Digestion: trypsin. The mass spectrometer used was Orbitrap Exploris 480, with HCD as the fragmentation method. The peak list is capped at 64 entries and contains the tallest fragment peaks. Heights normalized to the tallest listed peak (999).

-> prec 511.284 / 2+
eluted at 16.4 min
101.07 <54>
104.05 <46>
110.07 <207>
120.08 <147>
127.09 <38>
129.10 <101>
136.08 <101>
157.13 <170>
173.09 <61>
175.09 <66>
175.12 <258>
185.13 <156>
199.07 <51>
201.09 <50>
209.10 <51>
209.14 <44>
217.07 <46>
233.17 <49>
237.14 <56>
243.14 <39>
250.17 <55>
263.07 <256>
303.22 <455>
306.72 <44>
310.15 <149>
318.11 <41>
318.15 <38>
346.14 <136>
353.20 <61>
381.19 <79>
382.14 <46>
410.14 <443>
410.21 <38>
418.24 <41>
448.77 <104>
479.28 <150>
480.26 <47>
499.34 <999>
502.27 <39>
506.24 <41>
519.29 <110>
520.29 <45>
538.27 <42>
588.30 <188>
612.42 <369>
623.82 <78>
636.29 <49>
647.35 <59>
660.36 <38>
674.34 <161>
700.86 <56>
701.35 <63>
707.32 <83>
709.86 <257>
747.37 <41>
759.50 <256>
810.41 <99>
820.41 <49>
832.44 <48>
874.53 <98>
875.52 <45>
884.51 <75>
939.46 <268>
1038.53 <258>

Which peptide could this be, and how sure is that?
M[Oxidation]DFLPVKR
Estimated probability: 99%
Alternatives: none found

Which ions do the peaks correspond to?
499.34 y4 | 303.22 y2 | 410.14 b3 | 612.42 y5 | 175.12 y1 | 263.07 b2 | 759.50 y6 | 479.28 precursor-CH4SO++ | 120.08 immonium F | 346.14 b3-CH4SO | 250.17 y4++ | 199.07 b2-CH4SO | 382.14 a3 | 104.05 immonium M | 306.72 y5++ | 502.27 precursor-H2O++